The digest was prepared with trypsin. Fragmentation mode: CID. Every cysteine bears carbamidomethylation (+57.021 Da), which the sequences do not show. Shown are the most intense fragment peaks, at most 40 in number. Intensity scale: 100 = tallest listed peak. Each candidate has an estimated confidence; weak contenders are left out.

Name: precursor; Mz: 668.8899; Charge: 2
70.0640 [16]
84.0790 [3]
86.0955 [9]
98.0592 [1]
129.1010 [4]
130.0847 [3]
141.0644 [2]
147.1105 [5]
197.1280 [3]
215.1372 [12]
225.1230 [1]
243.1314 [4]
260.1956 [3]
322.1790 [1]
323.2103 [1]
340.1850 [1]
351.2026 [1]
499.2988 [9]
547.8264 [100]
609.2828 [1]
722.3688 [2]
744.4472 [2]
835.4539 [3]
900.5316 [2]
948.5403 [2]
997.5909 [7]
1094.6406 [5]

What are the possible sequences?
ELPPGVEELLLK (near certain)

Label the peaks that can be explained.
70.0640  immonium P
84.0790  immonium K-NH3
86.0955  immonium L/I
129.1010  y1-H2O
130.0847  y1-NH3
147.1105  y1
215.1372  a2
225.1230  b2-H2O
243.1314  b2
260.1956  y2
322.1790  b3-H2O
340.1850  b3
351.2026  internal PPGV
499.2988  y9²⁺
547.8264  y10²⁺
609.2828  internal PPGVEE
722.3688  b7
744.4472  y6
900.5316  y8
997.5909  y9
1094.6406  y10

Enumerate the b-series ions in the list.
b2, b3 and b7.

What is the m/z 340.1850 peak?
m/z 340.1850 is identified as b3, representing the first 3 residues (ELP), charge 1+.

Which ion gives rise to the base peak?
The ion observed at m/z 547.8264 is y10²⁺. It represents the last 10 residues (PPGVEELLLK), charge 2+.

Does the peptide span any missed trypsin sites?
The peptide contains none.